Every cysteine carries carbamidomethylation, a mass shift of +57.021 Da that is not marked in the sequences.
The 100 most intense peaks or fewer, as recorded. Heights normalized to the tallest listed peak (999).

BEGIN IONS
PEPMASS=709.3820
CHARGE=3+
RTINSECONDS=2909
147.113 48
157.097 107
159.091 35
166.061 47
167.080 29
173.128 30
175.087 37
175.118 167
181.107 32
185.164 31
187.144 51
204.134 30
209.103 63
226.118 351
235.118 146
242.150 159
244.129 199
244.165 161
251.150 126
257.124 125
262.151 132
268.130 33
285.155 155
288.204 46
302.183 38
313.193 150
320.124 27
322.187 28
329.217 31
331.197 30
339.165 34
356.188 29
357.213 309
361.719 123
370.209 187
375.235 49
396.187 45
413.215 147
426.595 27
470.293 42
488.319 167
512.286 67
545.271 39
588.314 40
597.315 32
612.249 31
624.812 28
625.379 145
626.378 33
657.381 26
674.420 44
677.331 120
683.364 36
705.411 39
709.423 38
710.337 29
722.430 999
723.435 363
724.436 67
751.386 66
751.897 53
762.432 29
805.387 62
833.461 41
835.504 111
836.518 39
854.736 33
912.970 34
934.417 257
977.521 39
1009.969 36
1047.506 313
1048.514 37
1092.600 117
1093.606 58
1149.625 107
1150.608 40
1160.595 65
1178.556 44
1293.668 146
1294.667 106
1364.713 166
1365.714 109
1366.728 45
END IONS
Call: (+43.01)-LQQVLHAGSGPCLPHLLSR
Match confidence: near certain
Molecular formula: C92H152N30O26S
Theoretical neutral mass: 2125.1215 Da
Mass error: +1.3 ppm
Source protein: Alpha-2-antiplasmin (SERPINF2, P08697)
Organism: Homo sapiens
Order not shown by the fragments: L5-H6, G8-S9, P11-C12
Explained peaks: 157.097 b1 | 175.118 y1 | 181.107 internal HA-CO | 209.103 internal HA | 235.118 internal PH | 251.150 internal LH | 257.124 internal QQ | 262.151 y2 | 268.130 b2-NH3 | 285.155 b2 | 313.193 y5^2 | 322.187 internal LHA | 361.719 y6^2 | 375.235 y3 | 396.187 b3-NH3 | 413.215 b3 | 488.319 y4 | 512.286 b4 | 705.411 y6-NH3 | 722.430 y6 | 723.435 y6 iso1 | 724.436 y6 iso2 | 751.386 b14^2 | 762.432 b6 | 833.461 b7 | 835.504 y7 | 912.970 y17-NH3^2 | 977.521 b9 | 1092.600 y9 | 1093.606 y9 iso1 | 1149.625 y10 | 1293.668 y12 | 1294.667 y12 iso1 | 1364.713 y13 | 1365.714 y13 iso1 | 1366.728 y13 iso2

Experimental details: Biological source: Homo sapiens. Sample details: material: lung tissue; clinical group: lung squamous cell carcinoma tumor; method: label-free LC-MS/MS, Q Exactive, basic reversed-phase fractionation; fraction: bRPLC fraction 06. Proteolysis was carried out with trypsin. Fragmentation: HCD.